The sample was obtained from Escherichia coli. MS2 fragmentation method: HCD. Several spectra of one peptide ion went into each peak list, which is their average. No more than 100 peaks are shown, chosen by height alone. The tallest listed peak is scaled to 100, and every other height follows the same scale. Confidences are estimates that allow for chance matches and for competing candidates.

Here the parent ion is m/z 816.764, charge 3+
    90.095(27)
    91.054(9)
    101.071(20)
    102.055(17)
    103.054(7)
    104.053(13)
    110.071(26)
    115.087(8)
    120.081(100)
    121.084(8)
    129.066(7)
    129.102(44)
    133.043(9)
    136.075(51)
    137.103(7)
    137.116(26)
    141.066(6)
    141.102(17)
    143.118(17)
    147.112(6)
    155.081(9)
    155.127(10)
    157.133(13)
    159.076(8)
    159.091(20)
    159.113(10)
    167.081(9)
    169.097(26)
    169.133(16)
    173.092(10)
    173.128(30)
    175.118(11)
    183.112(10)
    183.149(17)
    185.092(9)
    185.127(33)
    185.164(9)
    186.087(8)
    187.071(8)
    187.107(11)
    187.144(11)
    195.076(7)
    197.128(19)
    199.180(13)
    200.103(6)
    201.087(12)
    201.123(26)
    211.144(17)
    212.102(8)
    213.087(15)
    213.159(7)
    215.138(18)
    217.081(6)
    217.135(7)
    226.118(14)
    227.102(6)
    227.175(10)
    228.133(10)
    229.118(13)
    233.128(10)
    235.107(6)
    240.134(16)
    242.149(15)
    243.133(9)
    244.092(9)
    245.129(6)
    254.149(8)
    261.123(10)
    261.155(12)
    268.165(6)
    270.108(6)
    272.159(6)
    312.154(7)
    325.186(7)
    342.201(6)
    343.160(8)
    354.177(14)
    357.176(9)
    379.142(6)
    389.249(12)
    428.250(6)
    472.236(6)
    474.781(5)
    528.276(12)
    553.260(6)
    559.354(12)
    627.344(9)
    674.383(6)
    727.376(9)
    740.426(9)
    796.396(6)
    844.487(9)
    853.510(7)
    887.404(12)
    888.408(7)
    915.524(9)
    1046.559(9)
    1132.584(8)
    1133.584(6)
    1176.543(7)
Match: PAANPYLC[+57.0215]FAALLMAGLDGIKNK
Est. probability: 0.99
Mods: carbamidomethylation on C8 | Molecular formula: C111H178N28O30S2 | Monoisotopic mass: 2447.2705 Da | Share of listed intensity explained: 35% | Protein: Glutamine synthetase (glnA, P0A9C5) | Position in protein: 364-386 | Organism: Escherichia coli | Order taken from the database: P1-A2, P5-L7, F9-A11, G16-L17, G19-I20
Assigned peaks: 104.053 is imm M, 120.081 is imm F, 121.084 is imm F 13C, 129.102 is y1-H2O, 133.043 is imm C(cam), 136.075 is imm Y, 141.102 is a2, 147.112 is y1, 169.097 is b2, 240.134 is b3, 242.149 is int AGL, 261.155 is y2, 343.160 is int GLDG, 354.177 is b4, 357.176 is int AGLD, 379.142 is int C[+57.0215]FA, 389.249 is y3, 559.354 is y5, 674.383 is y6, 727.376 is b7, 844.487 is y8, 887.404 is b8, 888.408 is b8 13C, 915.524 is y9, 1046.559 is y10, 1176.543 is b11